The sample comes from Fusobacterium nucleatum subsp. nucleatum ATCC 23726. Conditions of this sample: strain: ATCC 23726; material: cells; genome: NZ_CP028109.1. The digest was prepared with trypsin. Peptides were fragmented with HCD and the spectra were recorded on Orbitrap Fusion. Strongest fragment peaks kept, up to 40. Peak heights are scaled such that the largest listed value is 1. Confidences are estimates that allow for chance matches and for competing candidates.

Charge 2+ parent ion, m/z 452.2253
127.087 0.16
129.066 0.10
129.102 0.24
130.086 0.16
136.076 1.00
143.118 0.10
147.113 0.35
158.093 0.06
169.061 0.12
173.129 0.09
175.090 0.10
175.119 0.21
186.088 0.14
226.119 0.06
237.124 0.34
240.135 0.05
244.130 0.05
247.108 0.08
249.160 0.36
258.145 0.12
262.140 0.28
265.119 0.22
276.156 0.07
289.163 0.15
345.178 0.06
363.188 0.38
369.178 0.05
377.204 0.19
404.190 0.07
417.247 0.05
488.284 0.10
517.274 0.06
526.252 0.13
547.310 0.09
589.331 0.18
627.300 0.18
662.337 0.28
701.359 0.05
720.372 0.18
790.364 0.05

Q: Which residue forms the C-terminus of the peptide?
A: K = lysine.

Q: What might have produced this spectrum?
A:
1. LYTYTDK (very strong, 99%)

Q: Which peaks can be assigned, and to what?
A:
imm Y	136.08
y3	363.19
a2	249.16
y1	147.11
int YT-CO	237.12
y2	262.14
y1-H2O	129.10
int YT	265.12
y5	627.30
y1-NH3	130.09
y4	526.25
int YT-H2O	247.11
y3-H2O	345.18
y2-H2O	244.13
y6	790.36

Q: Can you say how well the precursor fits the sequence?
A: From the calculated m/z, 452.2266, an error of -2.8 ppm follows.

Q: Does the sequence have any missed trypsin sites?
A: No missed sites.